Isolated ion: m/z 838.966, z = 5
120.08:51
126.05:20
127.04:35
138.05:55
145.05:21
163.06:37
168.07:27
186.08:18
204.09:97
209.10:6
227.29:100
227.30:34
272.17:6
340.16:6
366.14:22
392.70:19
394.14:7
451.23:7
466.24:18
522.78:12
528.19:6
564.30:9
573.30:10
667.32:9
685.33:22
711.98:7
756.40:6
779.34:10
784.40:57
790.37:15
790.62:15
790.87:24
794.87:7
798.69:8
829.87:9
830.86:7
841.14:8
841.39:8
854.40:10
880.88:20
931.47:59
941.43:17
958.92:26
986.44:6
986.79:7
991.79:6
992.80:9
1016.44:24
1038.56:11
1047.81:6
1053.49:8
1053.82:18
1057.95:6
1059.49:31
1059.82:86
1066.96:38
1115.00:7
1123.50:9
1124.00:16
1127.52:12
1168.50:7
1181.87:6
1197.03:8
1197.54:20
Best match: HAELSFVFLTDGVTGN(+1216.42)DSLHESAHSM(+15.99)R picked at isotope +1
Est. probability: 90%
PTMs: an N-glycan of composition HexNAc2Hex5 on N16 and oxidation on M26
Calculated monoisotopic mass: 4188.7952 Da
Explained intensity: 50%
Bond coverage: 8 of 26
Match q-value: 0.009
Residues the ladder does not order: H1-A2, E3-L4, S5-F6, D11-V13, T14-R27
Marked peaks: {"120.08": "F immonium", "138.05": "oxonium HexNAc fragment", "168.07": "oxonium HexNAc-2H2O", "186.08": "oxonium HexNAc-H2O", "204.09": "oxonium HexNAc", "209.10": "b2", "366.14": "oxonium HexHexNAc", "392.70": "b7++", "451.23": "b4", "466.24": "b8++", "522.78": "b9++", "528.19": "oxonium Hex2HexNAc", "564.30": "b10-H2O++", "573.30": "b10++", "667.32": "b6-H2O", "685.33": "b6", "756.40": "a7", "779.34": "y14++", "784.40": "b7", "794.87": "Y1++++", "931.47": "b8", "991.79": "Y0+++", "1059.49": "Y1+++", "1059.82": "Y1+++ 13C"}

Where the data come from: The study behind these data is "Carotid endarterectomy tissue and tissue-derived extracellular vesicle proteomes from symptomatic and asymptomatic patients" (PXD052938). This one is from Homo sapiens. Proteolysis: trypsin. Spectra were acquired by HCD fragmentation; the instrument was Orbitrap Exploris 480.